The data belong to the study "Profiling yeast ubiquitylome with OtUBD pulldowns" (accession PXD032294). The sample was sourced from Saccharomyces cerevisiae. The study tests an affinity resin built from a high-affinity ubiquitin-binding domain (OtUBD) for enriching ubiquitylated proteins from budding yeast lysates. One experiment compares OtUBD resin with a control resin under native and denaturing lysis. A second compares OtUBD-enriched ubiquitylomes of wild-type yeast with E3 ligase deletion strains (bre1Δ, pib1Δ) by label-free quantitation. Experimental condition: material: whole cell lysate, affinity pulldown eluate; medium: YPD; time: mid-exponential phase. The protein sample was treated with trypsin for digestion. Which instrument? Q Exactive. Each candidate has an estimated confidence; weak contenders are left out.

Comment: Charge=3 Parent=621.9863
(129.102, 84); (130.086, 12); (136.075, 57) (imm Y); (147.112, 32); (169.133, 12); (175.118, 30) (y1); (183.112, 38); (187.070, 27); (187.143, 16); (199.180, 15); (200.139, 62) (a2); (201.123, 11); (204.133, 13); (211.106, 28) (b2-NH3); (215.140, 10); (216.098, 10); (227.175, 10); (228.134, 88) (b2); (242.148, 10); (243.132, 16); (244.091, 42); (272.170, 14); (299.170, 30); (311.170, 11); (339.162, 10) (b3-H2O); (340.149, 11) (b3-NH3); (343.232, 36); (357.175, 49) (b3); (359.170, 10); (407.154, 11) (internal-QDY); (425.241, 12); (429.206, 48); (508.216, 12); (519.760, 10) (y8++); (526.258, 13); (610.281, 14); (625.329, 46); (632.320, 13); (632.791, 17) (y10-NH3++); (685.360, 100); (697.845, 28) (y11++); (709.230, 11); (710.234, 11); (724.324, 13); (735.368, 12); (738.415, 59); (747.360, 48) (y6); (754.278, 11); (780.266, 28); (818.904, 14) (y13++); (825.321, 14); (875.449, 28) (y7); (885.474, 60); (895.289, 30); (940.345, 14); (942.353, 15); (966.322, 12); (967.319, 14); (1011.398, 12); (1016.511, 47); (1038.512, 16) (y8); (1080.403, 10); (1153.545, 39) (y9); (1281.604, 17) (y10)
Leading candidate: LNELIQDYKDENLTR, 0.99
Modified residues: none
Theoretical neutral mass: 1862.9374 Da
Intensity explained: 34%
Bond coverage: 9 of 14
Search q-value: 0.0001
Source protein: Homeostatic regulator of DAG (CRM2, Q12275)
Protein positions: 17-31
Neutral mass: 1862.937 Da